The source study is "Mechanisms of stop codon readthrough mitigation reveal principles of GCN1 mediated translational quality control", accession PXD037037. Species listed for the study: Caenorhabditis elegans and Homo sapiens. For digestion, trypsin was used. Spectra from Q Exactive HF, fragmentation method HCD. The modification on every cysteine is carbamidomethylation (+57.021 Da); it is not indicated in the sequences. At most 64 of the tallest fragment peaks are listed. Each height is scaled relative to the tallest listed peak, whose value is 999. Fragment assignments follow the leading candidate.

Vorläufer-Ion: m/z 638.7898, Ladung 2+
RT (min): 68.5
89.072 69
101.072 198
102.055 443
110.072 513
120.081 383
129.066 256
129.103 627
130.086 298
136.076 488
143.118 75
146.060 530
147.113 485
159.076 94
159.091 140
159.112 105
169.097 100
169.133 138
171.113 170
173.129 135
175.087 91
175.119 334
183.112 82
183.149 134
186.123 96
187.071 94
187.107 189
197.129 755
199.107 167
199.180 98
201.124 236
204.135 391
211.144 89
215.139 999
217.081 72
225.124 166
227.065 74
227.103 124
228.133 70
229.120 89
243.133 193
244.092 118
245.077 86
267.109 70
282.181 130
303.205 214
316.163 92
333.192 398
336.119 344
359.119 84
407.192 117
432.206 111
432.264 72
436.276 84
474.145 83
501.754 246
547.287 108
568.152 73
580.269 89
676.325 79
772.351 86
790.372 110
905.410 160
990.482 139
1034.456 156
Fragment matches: 102.055 (a(1)), 129.103 (y(1)-H2O), 130.086 (y(1)-NH3), 147.113 (y(1)), 159.091 (imm W), 215.139 (a(2)), 225.124 (b(2)-H2O), 243.133 (b(2)), 316.163 (y(2)-NH3), 333.192 (y(2)), 359.119 (internal-EDN), 432.264 (y(3)), 474.145 (internal-DNED), 547.287 (y(4)), 676.325 (y(5)), 772.351 (y(6)-H2O), 790.372 (y(6)), 905.410 (y(7)), 1034.456 (y(8))
Best candidate: EIEDNEDVWK - almost certain, 99%
Monoisotopic mass: 1275.5619 Da
Error: +2.5 ppm
Explained intensity: 37%
Cleavages seen: 8 of 9
From protein: CXXC-type zinc finger protein 1 (cfp-1, Q9XUE7)
Residues whose order the peaks leave open: E1-I2